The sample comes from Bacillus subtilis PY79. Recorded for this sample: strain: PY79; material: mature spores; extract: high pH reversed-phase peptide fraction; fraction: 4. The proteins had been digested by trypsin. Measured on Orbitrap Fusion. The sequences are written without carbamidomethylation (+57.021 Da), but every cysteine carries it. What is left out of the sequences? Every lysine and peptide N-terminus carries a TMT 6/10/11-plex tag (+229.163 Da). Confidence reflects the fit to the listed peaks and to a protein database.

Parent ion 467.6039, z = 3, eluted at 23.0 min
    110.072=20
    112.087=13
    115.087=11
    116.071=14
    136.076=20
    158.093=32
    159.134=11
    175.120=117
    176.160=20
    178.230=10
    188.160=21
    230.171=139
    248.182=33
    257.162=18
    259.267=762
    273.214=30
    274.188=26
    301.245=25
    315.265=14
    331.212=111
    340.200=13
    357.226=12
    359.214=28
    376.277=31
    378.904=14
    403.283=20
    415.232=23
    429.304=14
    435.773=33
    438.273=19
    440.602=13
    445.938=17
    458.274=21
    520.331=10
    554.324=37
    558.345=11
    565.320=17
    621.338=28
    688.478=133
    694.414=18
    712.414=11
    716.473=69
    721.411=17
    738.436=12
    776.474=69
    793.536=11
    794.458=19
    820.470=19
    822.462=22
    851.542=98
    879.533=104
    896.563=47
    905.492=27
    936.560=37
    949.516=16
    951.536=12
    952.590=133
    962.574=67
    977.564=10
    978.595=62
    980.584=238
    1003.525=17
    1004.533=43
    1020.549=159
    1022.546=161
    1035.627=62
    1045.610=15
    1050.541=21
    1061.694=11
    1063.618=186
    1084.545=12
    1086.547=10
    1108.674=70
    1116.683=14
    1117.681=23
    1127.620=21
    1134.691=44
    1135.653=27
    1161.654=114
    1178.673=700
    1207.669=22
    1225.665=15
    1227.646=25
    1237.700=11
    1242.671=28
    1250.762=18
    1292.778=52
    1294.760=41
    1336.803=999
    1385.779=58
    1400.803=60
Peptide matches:
  EKYTM(ox)VR - 0.99
Intensity explained: 27%; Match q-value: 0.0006; Taxon: Bacillus subtilis
Annotation: b4 at 980.584, b5-CH4SO at 1063.618, whole tag at 230.171, a2 at 688.478, a4 at 952.590, y1 at 175.120, b3 at 879.533, a3 at 851.542, b2 at 716.473, b4-H2O at 962.574, y6-CH4SO at 978.595, prec at 1400.803, y1-NH3 at 158.093, y5-CH4SO at 621.338, b1 at 359.214, y2 at 274.188, b5 at 1127.620, y4-CH4SO at 458.274, immonium Y at 136.076, y2-NH3 at 257.162, immonium R-NH3 at 112.087, y3-CH4SO at 357.226